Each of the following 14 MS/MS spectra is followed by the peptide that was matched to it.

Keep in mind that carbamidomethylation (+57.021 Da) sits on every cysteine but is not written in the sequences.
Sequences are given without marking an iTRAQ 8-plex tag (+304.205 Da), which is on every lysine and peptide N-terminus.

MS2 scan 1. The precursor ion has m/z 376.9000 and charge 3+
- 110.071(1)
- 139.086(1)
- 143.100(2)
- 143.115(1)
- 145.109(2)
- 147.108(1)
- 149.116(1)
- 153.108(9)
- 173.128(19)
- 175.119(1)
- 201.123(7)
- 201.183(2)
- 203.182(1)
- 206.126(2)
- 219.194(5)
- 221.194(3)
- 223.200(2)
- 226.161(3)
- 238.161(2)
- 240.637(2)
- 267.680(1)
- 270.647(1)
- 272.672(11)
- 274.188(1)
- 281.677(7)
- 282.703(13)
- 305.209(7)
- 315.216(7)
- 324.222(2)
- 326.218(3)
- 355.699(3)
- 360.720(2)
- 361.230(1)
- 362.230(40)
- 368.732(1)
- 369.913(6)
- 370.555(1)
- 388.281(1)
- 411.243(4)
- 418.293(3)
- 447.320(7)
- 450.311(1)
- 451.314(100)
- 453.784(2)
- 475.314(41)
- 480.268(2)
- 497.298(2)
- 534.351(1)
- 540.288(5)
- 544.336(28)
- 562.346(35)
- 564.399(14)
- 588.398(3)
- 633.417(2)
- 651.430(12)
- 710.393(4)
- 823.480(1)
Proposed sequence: LGLEHVR with an M+1 precursor
Match confidence: very high, 98%
Could also be: n/a
Matched intensity: 19%; Species: Phaeodactylum tricornutum
Peak labels: 175.119: y1+, 274.188: y2+, 411.243: y3+, 206.126: y3++, 540.288: y4+, 270.647: y4++, 710.393: y6+, 355.699: y6++, 418.293: b1+, 475.314: b2+, 588.398: b3+, 447.320: a2+, 110.071: imm H, 305.209: whole tag

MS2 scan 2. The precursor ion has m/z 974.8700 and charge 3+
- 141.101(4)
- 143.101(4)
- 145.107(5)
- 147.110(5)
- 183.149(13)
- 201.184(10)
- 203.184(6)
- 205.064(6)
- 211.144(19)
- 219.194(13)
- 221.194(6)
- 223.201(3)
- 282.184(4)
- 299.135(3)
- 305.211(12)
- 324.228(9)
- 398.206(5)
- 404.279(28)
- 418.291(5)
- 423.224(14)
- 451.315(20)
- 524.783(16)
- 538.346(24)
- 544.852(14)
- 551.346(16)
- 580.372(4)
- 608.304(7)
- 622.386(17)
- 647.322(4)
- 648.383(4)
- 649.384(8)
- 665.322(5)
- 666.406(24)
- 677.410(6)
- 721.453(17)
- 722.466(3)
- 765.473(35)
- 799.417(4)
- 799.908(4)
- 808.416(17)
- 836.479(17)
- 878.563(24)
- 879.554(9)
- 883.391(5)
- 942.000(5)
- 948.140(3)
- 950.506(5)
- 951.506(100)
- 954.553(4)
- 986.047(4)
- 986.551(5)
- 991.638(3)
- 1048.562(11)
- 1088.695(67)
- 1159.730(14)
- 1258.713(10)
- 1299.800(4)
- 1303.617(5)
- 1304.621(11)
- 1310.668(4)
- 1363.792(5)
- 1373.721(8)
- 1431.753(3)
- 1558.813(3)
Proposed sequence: VFAVDDPPLDGQGM[Oxidation]APIIVQSK with an M+1 precursor
Match confidence: very high, 99%
Could also be: n/a
Matched intensity: 74%; Species: Phaeodactylum tricornutum
Peak labels: 451.315: y1+, 538.346: y2+, 666.406: y3+, 765.473: y4+, 878.563: y5+, 991.638: y6+, 1088.695: y7+, 544.852: y7++, 1159.730: y8+, 580.372: y8++, 1363.792: y10+, 986.047: y16++, 404.279: b1+, 551.346: b2+, 622.386: b3+, 721.453: b4+, 836.479: b5+, 951.506: b6+, 1048.562: b7+, 1258.713: b9+, 1373.721: b10+, 1558.813: b12+, 649.384: y3-NH3+, 183.149: internal PL-CO, 205.064: internal GM[Oxidation], 211.144: internal PL, 324.228: internal PII, 423.224: internal DPPL, 608.304: internal PPLDGQ, 305.211: whole tag, 986.551: y16++ M+1

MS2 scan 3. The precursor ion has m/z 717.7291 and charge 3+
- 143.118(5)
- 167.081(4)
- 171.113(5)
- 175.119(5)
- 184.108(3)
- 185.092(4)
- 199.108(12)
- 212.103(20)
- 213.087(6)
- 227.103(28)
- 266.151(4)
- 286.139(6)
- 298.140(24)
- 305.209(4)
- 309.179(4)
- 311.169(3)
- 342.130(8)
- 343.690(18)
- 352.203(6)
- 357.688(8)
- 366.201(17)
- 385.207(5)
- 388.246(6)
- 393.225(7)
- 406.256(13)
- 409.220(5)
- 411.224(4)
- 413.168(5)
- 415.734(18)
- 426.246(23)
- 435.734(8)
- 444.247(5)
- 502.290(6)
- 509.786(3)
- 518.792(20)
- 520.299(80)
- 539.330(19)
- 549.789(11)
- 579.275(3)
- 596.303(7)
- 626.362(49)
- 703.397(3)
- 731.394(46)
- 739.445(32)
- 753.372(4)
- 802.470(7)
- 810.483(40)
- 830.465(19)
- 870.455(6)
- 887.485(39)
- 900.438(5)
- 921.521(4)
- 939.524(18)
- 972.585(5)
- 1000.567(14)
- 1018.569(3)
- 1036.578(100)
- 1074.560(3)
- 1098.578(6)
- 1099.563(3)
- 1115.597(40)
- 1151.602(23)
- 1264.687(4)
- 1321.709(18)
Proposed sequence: TNPNVGLDPEALSLAT[Dehydrated]PR
Match confidence: high, 85%
Could also be: n/a
Matched intensity: 84%; Species: Phaeodactylum tricornutum
Peak labels: 175.119: y1+, 426.246: y4+, 539.330: y5+, 626.362: y6+, 739.445: y7+, 810.483: y8+, 939.524: y9+, 1036.578: y10+, 518.792: y10++, 1151.602: y11+, 1264.687: y12+, 1321.709: y13+, 406.256: b1+, 520.299: b2+, 731.394: b4+, 830.465: b5+, 887.485: b6+, 1000.567: b7+, 1115.597: b8+, 409.220: y4-NH3+, 921.521: y9-H2O+, 1018.569: y10-H2O+, 509.786: y10-H2O++, 502.290: b2-H2O+, 870.455: b6-NH3+, 1098.578: b8-NH3+, 802.470: a5+, 143.118: internal GL-CO, 171.113: internal GL, 184.108: internal NP-CO, 185.092: internal DP-CO, 199.108: internal PE-CO, 212.103: internal NP, 213.087: internal DP, 227.103: internal PE, 286.139: internal GLD, 298.140: internal PEA, 311.169: internal PNV, 342.130: internal DPE, 385.207: internal VGLD, 411.224: internal PEAL, 413.168: internal DPEA, 596.303: internal PNVGLD

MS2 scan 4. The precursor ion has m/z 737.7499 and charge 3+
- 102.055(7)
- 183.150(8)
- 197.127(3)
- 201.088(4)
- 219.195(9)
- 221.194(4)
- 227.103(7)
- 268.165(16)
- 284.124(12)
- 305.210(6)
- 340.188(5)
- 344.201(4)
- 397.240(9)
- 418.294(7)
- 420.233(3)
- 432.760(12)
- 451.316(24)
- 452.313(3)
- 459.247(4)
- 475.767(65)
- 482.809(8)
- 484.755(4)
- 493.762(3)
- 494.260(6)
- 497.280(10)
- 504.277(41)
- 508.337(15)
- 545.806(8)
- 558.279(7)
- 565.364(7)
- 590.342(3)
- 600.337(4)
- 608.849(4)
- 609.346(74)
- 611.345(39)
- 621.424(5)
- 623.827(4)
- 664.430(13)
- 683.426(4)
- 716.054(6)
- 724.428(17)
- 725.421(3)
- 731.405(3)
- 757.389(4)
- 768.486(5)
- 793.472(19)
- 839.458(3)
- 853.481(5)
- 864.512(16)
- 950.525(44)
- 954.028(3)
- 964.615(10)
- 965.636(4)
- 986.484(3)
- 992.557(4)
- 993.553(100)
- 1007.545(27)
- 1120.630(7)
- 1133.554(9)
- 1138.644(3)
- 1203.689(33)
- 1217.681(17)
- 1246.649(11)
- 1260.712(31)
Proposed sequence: LFVEAEPLGPELCK with an M+1 precursor
Match confidence: very high, 99%
Could also be: n/a
Matched intensity: 76%; Species: Phaeodactylum tricornutum
Peak labels: 451.316: y1+, 611.345: y2+, 724.428: y3+, 853.481: y4+, 950.525: y5+, 475.767: y5++, 1007.545: y6+, 504.277: y6++, 1120.630: y7+, 1217.681: y8+, 609.346: y8++, 418.294: b1+, 565.364: b2+, 664.430: b3+, 793.472: b4+, 864.512: b5+, 993.553: b6+, 1203.689: b8+, 1260.712: b9+, 600.337: y8-H2O++, 731.405: prec-H2O+++, 201.088: internal EA, 227.103: internal EP, 268.165: internal PLG, 284.124: internal GPE, 340.188: internal EPL, 494.260: internal PLGPE, 102.055: imm E, 305.210: whole tag

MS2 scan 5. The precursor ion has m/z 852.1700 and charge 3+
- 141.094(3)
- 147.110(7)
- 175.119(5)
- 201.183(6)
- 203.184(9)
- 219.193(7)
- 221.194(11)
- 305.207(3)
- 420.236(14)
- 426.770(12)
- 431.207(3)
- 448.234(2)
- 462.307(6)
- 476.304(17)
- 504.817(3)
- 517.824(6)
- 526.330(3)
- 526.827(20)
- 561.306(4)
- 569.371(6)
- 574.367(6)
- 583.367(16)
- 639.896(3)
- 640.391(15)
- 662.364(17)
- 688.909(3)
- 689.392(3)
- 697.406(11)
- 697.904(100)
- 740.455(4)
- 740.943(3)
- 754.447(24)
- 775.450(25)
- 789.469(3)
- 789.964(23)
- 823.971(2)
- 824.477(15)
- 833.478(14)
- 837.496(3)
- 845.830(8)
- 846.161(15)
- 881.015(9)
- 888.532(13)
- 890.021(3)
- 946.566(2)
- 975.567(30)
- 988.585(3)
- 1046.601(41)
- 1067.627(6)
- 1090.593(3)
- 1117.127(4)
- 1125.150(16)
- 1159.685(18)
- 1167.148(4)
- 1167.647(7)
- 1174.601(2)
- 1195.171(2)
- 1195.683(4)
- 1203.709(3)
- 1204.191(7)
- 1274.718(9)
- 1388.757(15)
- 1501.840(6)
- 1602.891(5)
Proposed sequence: DKVTINDIASIITLCLR with an M+1 precursor
Match confidence: very high, 99%
Could also be: n/a
Matched intensity: 80%; Species: Phaeodactylum tricornutum
Peak labels: 175.119: y1+, 448.234: y3+, 662.364: y5+, 775.450: y6+, 888.532: y7+, 975.567: y8+, 1046.601: y9+, 1159.685: y10+, 1274.718: y11+, 1388.757: y12+, 1501.840: y13+, 1602.891: y14+, 1067.627: y16++, 420.236: b1+, 426.770: b2++, 476.304: b3++, 526.827: b4++, 583.367: b5++, 640.391: b6++, 697.904: b7++, 754.447: b8++, 789.964: b9++, 833.478: b10++, 890.021: b11++, 946.566: b12++, 431.207: y3-NH3+, 517.824: b4-H2O++, 574.367: b5-H2O++, 688.909: b7-H2O++, 689.392: b7-NH3++, 824.477: b10-H2O++, 881.015: b11-H2O++, 988.585: b13-NH3++, 1125.150: b15-NH3++, 845.830: prec-H2O+++, 846.161: prec-NH3+++

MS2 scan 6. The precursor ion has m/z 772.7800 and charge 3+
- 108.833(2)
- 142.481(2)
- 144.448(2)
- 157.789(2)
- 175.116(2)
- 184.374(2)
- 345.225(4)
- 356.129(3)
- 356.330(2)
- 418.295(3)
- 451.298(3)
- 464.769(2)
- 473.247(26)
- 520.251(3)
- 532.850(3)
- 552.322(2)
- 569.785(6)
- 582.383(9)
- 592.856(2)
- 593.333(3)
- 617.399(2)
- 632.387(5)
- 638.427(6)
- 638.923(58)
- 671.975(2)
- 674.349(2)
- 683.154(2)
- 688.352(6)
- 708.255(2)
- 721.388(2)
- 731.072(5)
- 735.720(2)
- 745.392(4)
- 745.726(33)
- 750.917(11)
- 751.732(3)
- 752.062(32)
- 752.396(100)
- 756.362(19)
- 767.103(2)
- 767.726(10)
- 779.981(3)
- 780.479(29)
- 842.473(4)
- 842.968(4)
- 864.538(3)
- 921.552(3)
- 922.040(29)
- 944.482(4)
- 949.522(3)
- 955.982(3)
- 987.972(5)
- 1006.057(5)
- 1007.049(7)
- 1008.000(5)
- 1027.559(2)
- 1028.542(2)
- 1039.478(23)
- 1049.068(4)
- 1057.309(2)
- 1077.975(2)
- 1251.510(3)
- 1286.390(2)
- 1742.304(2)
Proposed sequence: LVDKVIPADPADPNSR with an M+1 precursor
Match confidence: very high, 99%
Could also be: n/a
Matched intensity: 41%; Species: Phaeodactylum tricornutum
Peak labels: 175.116: y1+, 473.247: y4+, 756.362: y7+, 1039.478: y10+, 520.251: y10++, 842.473: y13++, 949.522: y15++, 418.295: b1+, 632.387: b3+, 532.850: b4++, 582.383: b5++, 638.923: b6++, 780.479: b9++, 864.538: b11++, 922.040: b12++, 842.968: y13++ M+1

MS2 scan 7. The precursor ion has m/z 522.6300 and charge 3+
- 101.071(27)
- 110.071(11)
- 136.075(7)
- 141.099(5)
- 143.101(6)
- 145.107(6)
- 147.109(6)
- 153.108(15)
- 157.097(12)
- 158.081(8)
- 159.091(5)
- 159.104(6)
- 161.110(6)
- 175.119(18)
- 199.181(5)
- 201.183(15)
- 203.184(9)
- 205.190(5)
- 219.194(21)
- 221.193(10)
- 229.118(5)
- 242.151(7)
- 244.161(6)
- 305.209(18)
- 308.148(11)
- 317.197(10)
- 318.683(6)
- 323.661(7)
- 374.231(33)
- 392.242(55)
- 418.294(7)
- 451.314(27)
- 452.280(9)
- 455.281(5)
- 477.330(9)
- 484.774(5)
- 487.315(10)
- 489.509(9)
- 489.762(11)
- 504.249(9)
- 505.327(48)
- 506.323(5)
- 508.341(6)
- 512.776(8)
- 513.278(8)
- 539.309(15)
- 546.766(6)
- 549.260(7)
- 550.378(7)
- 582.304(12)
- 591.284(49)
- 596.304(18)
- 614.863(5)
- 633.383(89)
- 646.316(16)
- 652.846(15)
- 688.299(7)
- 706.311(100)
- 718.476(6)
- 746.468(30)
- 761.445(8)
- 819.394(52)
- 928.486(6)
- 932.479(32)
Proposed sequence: SIQLLDSNNTR with an M+1 precursor
Match confidence: very high, 99%
Could also be: n/a
Matched intensity: 56%; Species: Phaeodactylum tricornutum
Peak labels: 175.119: y1+, 504.249: y4+, 591.284: y5+, 706.311: y6+, 819.394: y7+, 932.479: y8+, 392.242: b1+, 505.327: b2+, 633.383: b3+, 746.468: b4+, 688.299: y6-H2O+, 487.315: b2-H2O+, 477.330: a2+, 718.476: a4+, 229.118: internal LD, 242.151: internal IQ, 101.071: imm Q, 305.209: whole tag

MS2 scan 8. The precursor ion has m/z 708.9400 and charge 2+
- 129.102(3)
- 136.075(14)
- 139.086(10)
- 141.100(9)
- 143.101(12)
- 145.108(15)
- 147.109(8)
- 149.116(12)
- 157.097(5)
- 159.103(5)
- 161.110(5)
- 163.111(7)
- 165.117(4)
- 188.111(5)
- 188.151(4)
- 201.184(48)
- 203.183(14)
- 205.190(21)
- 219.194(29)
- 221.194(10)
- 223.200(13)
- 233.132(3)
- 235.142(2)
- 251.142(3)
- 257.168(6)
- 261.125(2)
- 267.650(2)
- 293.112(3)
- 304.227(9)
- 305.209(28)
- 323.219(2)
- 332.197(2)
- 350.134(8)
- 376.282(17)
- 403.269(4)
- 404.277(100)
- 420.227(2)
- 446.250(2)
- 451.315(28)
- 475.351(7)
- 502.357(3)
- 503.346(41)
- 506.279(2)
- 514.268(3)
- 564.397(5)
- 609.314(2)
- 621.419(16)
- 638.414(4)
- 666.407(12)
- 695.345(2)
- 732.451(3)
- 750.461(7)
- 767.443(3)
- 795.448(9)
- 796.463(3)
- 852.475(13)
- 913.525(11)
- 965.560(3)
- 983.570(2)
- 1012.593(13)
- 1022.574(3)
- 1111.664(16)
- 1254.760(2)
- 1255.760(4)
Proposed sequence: VVYEGLK with an M+1 precursor
Match confidence: very high, 99%
Could also be: n/a
Matched intensity: 52%; Species: Phaeodactylum tricornutum
Peak labels: 451.315: y1+, 564.397: y2+, 621.419: y3+, 750.461: y4+, 913.525: y5+, 1012.593: y6+, 404.277: b1+, 503.346: b2+, 666.407: b3+, 795.448: b4+, 852.475: b5+, 965.560: b6+, 732.451: y4-H2O+, 376.282: a1+, 475.351: a2+, 638.414: a3+, 293.112: internal YE, 350.134: internal YEG, 136.075: imm Y, 305.209: whole tag

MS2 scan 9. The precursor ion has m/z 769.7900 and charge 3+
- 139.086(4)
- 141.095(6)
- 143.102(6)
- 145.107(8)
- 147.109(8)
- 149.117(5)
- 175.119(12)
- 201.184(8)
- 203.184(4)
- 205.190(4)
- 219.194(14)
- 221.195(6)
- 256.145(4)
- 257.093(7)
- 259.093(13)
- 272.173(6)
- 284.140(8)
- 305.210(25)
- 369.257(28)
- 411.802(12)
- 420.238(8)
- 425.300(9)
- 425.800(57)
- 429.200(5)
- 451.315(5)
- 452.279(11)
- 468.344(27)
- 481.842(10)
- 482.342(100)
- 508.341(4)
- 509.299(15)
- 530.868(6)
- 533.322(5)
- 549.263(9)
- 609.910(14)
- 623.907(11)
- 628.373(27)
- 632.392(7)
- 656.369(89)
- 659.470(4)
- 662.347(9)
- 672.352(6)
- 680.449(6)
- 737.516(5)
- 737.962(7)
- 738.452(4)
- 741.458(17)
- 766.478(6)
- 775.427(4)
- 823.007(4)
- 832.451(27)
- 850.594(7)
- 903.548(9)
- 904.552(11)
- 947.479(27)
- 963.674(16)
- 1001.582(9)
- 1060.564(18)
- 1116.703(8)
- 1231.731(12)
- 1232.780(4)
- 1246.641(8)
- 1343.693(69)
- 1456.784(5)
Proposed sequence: KLLPWIDGLLSASER with an M+1 precursor
Match confidence: very high, 99%
Could also be: n/a
Matched intensity: 53%; Species: Phaeodactylum tricornutum
Peak labels: 175.119: y1+, 549.263: y5+, 662.347: y6+, 775.427: y7+, 832.451: y8+, 947.479: y9+, 1060.564: y10+, 1246.641: y11+, 1343.693: y12+, 672.352: y12++, 1456.784: y13+, 737.516: b1+, 369.257: b1++, 850.594: b2+, 425.800: b2++, 963.674: b3+, 482.342: b3++, 530.868: b4++, 623.907: b5++, 680.449: b6++, 737.962: b7++, 766.478: b8++, 823.007: b9++, 256.145: internal PW-CO, 284.140: internal PW, 305.210: whole tag

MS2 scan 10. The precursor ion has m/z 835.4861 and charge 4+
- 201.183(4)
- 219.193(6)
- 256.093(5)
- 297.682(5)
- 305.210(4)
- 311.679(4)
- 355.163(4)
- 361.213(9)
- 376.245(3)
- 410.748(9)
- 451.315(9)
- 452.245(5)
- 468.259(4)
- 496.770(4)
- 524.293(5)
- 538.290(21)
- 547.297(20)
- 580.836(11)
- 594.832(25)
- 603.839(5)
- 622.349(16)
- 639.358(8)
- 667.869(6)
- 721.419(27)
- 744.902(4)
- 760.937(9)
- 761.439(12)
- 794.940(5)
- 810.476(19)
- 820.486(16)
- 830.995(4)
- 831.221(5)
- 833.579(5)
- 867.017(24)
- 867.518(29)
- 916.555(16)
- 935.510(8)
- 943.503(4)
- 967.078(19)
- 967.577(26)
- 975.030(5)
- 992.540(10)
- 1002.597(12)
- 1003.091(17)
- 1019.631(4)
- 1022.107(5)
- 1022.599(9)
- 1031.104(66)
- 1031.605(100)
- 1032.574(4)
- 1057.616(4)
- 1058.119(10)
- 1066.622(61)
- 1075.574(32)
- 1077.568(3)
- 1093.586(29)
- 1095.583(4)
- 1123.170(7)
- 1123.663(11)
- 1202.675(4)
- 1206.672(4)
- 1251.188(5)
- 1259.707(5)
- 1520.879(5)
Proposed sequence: M[Oxidation]GIVVDGTIAGATVLVCELVADKLLR with an M+1 precursor
Match confidence: very high, 99%
Could also be: n/a
Matched intensity: 75%; Species: Phaeodactylum tricornutum
Peak labels: 833.579: y4+, 1520.879: y10+, 760.937: y10++, 810.476: y11++, 867.017: y12++, 916.555: y13++, 967.078: y14++, 1002.597: y15++, 1031.104: y16++, 1066.622: y17++, 1123.170: y18++, 1259.707: y21++, 452.245: b1+, 622.349: b3+, 721.419: b4+, 820.486: b5+, 935.510: b6+, 992.540: b7+, 1093.586: b8+, 1206.672: b9+, 1022.107: y16-H2O++, 1022.599: y16-NH3++, 1057.616: y17-H2O++, 1058.119: y17-NH3++, 1251.188: y21-NH3++, 1075.574: b8-H2O+, 305.210: whole tag, 761.439: y10++ M+1, 867.518: y12++ M+1, 967.577: y14++ M+1, 1003.091: y15++ M+1, 1031.605: y16++ M+1, 1123.663: y18++ M+1

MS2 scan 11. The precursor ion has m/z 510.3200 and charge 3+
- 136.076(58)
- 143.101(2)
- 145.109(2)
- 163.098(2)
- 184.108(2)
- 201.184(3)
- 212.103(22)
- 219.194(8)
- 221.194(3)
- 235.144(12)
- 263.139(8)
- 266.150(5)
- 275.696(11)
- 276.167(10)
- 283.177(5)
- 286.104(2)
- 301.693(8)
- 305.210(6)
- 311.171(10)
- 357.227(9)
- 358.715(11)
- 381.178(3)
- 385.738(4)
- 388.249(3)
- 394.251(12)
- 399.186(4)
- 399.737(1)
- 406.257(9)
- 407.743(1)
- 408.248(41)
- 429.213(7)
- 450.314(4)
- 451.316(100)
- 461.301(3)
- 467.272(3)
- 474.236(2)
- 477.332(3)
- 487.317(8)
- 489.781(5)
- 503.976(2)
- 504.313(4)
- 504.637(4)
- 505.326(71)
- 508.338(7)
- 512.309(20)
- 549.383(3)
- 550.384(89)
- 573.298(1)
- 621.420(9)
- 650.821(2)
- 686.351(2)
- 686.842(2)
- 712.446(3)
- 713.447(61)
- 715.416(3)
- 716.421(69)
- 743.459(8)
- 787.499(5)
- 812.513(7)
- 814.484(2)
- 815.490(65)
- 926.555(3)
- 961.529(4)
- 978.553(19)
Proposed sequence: TVPNVYVK with an M+1 precursor
Match confidence: very high, 99%
Could also be: n/a
Matched intensity: 78%; Species: Phaeodactylum tricornutum
Peak labels: 451.316: y1+, 550.384: y2+, 275.696: y2++, 713.447: y3+, 357.227: y3++, 812.513: y4+, 926.555: y5+, 512.309: y6++, 406.257: b1+, 505.326: b2+, 716.421: b4+, 815.490: b5+, 978.553: b6+, 487.317: b2-H2O+, 961.529: b6-NH3+, 477.332: a2+, 787.499: a5+, 503.976: prec-H2O+++, 184.108: internal PN-CO, 212.103: internal PN, 235.144: internal VY-CO, 263.139: internal VY, 311.171: internal VPN, 474.236: internal PNVY, 573.298: internal PNVYV, 136.076: imm Y, 305.210: whole tag, 504.313: prec-H2O+++ M+1

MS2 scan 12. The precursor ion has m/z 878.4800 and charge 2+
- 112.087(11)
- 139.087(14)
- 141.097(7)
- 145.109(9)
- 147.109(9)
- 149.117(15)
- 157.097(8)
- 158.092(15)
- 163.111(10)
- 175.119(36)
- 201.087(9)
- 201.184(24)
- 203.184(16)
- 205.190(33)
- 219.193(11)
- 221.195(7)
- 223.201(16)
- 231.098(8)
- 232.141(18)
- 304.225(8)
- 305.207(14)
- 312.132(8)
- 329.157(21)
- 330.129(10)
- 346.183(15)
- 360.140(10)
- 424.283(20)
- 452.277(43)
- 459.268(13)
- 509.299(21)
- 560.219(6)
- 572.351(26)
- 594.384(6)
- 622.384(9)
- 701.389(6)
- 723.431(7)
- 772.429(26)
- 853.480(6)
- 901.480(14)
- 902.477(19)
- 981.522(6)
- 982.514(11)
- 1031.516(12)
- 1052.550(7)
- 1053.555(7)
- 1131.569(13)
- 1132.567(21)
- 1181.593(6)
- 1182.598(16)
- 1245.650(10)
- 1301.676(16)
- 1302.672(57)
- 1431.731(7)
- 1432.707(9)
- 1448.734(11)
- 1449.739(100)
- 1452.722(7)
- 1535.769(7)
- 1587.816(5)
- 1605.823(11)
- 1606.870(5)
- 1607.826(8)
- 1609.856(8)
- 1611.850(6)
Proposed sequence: FGLTEEAEIINGR with an M+3 precursor
Match confidence: very high, 99%
Could also be: n/a
Matched intensity: 52%; Species: Phaeodactylum tricornutum
Peak labels: 175.119: y1+, 232.141: y2+, 346.183: y3+, 459.268: y4+, 572.351: y5+, 701.389: y6+, 772.429: y7+, 901.480: y8+, 1131.569: y10+, 1301.676: y12+, 452.277: b1+, 509.299: b2+, 622.384: b3+, 723.431: b4+, 981.522: b6+, 1052.550: b7+, 1181.593: b8+, 158.092: y1-NH3+, 329.157: y3-NH3+, 424.283: a1+, 594.384: a3+, 330.129: internal EEA, 360.140: internal TEE, 112.087: imm R-NH3, 902.477: y8+ M+1, 1053.555: b7+ M+1, 1132.567: y10+ M+1, 1182.598: b8+ M+1, 1302.672: y12+ M+1

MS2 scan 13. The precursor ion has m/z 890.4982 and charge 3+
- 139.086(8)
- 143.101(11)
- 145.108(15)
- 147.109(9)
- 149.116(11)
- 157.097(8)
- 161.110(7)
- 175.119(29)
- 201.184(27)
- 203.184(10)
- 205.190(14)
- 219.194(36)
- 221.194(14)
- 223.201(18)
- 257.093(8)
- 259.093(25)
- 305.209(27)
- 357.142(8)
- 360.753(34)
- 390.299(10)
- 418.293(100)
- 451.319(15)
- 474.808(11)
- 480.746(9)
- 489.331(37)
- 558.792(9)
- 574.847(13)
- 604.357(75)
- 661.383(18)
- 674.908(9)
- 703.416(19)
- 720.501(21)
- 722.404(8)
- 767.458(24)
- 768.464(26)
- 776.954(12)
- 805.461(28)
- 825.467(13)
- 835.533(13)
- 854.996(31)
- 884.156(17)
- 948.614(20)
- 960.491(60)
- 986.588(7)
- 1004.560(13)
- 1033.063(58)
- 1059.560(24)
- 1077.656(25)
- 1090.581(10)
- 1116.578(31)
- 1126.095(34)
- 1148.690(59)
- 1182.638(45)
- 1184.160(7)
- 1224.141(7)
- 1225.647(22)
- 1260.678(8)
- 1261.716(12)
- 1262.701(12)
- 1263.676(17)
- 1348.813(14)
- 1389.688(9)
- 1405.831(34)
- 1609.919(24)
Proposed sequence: IADGPSDVGFGSIAELDKLR with an M+1 precursor
Match confidence: very high, 99%
Could also be: n/a
Matched intensity: 69%; Species: Phaeodactylum tricornutum
Peak labels: 175.119: y1+, 720.501: y3+, 360.753: y3++, 835.533: y4+, 948.614: y5+, 474.808: y5++, 1077.656: y6+, 1148.690: y7+, 574.847: y7++, 1348.813: y9+, 674.908: y9++, 1405.831: y10+, 703.416: y10++, 776.954: y11++, 1609.919: y12+, 805.461: y12++, 854.996: y13++, 1004.560: y16++, 1033.063: y17++, 1090.581: y18++, 1126.095: y19++, 418.293: b1+, 489.331: b2+, 604.357: b3+, 661.383: b4+, 960.491: b7+, 1059.560: b8+, 1116.578: b9+, 1389.688: b12-H2O+, 1182.638: b18-NH3++, 390.299: a1+, 884.156: prec-H2O+++, 157.097: internal VG, 357.142: internal DGPS

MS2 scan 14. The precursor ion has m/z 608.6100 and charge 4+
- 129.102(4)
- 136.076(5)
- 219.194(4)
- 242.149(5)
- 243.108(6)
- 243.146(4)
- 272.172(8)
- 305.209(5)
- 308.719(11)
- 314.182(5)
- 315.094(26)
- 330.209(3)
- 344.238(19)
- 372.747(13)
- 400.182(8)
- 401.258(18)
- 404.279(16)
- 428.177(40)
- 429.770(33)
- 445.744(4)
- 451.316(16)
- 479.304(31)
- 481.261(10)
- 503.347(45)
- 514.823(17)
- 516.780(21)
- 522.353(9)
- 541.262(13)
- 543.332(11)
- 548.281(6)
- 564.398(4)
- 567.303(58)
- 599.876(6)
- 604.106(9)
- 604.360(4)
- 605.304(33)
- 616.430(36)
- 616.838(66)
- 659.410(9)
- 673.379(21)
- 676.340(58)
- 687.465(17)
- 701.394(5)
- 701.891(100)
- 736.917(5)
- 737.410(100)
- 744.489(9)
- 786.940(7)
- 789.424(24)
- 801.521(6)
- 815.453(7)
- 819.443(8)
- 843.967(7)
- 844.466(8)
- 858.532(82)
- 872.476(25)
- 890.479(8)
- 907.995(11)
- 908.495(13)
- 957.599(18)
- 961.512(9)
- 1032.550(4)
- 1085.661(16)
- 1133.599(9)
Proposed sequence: VVIAGGGVAGLVTAAACHAK with an M+1 precursor
Match confidence: very high, 99%
Could also be: n/a
Matched intensity: 65%; Species: Phaeodactylum tricornutum
Peak labels: 451.316: y1+, 522.353: y2+, 659.410: y3+, 330.209: y3++, 819.443: y4+, 890.479: y5+, 445.744: y5++, 961.512: y6+, 481.261: y6++, 1032.550: y7+, 516.780: y7++, 1133.599: y8+, 567.303: y8++, 616.838: y9++, 673.379: y10++, 701.891: y11++, 737.410: y12++, 786.940: y13++, 815.453: y14++, 843.967: y15++, 872.476: y16++, 907.995: y17++, 404.279: b1+, 503.347: b2+, 616.430: b3+, 687.465: b4+, 744.489: b5+, 858.532: b7+, 957.599: b8+, 1085.661: b10+, 242.149: internal IAG, 243.108: internal AGGG, 305.209: whole tag, 844.466: y15++ M+1, 908.495: y17++ M+1

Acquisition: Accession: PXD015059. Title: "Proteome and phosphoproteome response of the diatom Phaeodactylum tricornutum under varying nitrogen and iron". Organism(s): Phaeodactylum tricornutum. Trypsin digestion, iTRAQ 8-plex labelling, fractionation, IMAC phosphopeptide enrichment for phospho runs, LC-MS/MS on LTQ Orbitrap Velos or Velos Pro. Protease used: trypsin. Recorded on LTQ Orbitrap Velos.